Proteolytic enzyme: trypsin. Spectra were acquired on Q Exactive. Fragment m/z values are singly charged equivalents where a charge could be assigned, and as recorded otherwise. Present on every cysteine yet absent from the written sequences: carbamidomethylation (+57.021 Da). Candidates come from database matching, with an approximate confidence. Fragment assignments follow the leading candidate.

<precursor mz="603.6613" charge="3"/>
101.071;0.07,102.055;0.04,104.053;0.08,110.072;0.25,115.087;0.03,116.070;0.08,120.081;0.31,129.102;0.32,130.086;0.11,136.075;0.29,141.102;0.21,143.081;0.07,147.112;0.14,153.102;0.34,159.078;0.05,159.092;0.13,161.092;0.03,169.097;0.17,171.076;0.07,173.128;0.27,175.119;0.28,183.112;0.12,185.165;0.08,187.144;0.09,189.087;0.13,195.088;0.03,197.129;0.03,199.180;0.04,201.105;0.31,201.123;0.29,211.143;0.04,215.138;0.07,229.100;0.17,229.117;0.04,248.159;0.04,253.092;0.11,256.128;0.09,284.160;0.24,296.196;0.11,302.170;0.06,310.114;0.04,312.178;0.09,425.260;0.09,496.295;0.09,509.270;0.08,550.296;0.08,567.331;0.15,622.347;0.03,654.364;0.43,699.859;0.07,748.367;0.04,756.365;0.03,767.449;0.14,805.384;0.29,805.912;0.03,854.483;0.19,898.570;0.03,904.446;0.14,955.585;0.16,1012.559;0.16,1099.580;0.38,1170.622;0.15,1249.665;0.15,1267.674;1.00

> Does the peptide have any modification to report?
No, none.

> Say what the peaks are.
175.119 y1 | 312.178 y2 | 425.260 y3 | 496.295 y4 | 567.331 y5 | 654.364 y6 | 767.449 y7 | 854.483 y8 | 1012.559 y10 | 1099.580 y11 | 550.296 y11^2 | 1170.622 y12 | 1267.674 y13 | 699.859 y14^2 | 201.123 b2 | 1249.665 y13-H2O | 183.112 b2-H2O | 296.196 b3-H2O | 173.128 a2 | 115.087 internal-AA-CO | 141.102 internal-PA-CO | 143.081 internal-AA | 159.078 internal-AS | 161.092 internal-TS-CO | 169.097 internal-PA | 171.076 internal-TS-H2O | 189.087 internal-TS | 201.105 internal-PM-CO | 211.143 internal-LP | 229.100 internal-PM | 256.128 internal-PAS | 284.160 internal-TSL-H2O | 302.170 internal-TSL | 104.053 imm M | 110.072 imm H

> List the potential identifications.
* LSLPMPASGTSLSAAIHR: 99%

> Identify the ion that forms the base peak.
The ion at m/z 1267.674 is y13, corresponding to the last 13 residues (PASGTSLSAAIHR), charge 1+.